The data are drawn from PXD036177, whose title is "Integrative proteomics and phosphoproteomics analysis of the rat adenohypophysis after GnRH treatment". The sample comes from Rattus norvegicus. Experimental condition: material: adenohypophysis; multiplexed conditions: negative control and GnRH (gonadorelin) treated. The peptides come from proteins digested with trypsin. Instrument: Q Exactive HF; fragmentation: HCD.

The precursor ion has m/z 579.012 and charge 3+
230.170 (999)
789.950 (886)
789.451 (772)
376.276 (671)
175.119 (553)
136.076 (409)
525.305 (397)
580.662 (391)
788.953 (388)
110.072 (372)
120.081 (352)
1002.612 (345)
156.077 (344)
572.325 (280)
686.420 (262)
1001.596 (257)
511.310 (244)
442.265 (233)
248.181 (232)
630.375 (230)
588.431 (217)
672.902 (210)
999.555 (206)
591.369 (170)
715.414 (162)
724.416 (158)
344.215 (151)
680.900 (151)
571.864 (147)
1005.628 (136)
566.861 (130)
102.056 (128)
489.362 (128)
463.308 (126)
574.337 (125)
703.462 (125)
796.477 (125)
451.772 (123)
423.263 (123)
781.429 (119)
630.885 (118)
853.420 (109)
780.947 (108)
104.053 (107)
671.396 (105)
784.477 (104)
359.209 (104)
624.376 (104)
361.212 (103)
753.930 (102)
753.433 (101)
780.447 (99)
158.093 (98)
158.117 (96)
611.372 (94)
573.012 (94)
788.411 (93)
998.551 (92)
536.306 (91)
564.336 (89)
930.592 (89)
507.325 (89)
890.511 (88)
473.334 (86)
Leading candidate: [TMT6plex]-EK[TMT6plex]EGFPITSLR
Certainty: 0.60
Other contenders: [TMT6plex]-EK[TMT6plex]EGFPLTSIR 0.35
Peaks accounted for (best match):
230.170 (999) [intact tag]
789.950 (886) [none]
789.451 (772) [none]
376.276 (671) [none]
175.119 (553) [y1]
136.076 (409) [none]
525.305 (397) [b5 2+]
580.662 (391) [none]
788.953 (388) [none]
110.072 (372) [none]
120.081 (352) [imm(F)]
1002.612 (345) [none]
156.077 (344) [none]
572.325 (280) [none]
686.420 (262) [y6]
1001.596 (257) [none]
511.310 (244) [none]
442.265 (233) [none]
248.181 (232) [none]
630.375 (230) [b7 2+]
588.431 (217) [none]
672.902 (210) [none]
999.555 (206) [none]
591.369 (170) [none]
715.414 (162) [b9-H2O 2+]
724.416 (158) [b9 2+]
344.215 (151) [none]
680.900 (151) [b8 2+]
571.864 (147) [none]
1005.628 (136) [none]
566.861 (130) [none]
102.056 (128) [imm(E)]
489.362 (128) [none]
463.308 (126) [none]
574.337 (125) [none]
703.462 (125) [none]
796.477 (125) [none]
451.772 (123) [b4 2+]
423.263 (123) [b3 2+]
781.429 (119) [none]
630.885 (118) [none]
853.420 (109) [none]
780.947 (108) [none]
104.053 (107) [none]
671.396 (105) [none]
784.477 (104) [none]
359.209 (104) [none]
624.376 (104) [none]
361.212 (103) [none]
753.930 (102) [none]
753.433 (101) [none]
780.447 (99) [none]
158.093 (98) [y1-NH3]
158.117 (96) [none]
611.372 (94) [none]
573.012 (94) [prec-H2O 3+]
788.411 (93) [none]
998.551 (92) [none]
536.306 (91) [none]
564.336 (89) [none]
930.592 (89) [none]
507.325 (89) [none]
890.511 (88) [y8]
473.334 (86) [none]